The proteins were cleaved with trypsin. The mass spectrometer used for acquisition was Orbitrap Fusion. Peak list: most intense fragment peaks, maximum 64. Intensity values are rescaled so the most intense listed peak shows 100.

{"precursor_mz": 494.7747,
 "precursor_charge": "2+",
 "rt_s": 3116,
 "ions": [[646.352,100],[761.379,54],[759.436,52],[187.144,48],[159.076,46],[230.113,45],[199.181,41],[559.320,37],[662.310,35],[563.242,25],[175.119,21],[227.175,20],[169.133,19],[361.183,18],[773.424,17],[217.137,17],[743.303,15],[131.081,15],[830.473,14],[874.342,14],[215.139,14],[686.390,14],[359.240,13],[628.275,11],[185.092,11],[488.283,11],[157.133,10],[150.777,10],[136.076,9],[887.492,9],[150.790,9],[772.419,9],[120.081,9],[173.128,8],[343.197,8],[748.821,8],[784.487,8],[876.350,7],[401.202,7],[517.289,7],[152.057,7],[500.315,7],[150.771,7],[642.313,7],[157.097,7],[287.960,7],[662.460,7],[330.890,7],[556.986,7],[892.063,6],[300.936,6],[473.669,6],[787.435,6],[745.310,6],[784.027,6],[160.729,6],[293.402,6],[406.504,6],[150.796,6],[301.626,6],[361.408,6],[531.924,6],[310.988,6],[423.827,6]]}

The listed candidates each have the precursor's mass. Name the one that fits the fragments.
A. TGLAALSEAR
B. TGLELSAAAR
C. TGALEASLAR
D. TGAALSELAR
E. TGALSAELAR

Answer: E
Matching the b and y ions to the spectrum gives 6 for A, 5 for B, 9 for C, 8 for D and 11 for E.

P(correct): 0.99
Fragment matches: y1 175.119 | y3 359.240 | y4 488.283 | y5 559.320 | y6 646.352 | y7 759.436 | y8 830.473 | y9 887.492 | b2 159.076 | b3 230.113 | b4 343.197 | a2 131.081 | internal LSAE 401.202
Apparently also in the isolation window: LLVVSDGER (2+, m/z 494.28): b2 227.175 | y3 361.183 | y5 563.242 | y6 662.310 | y7 761.379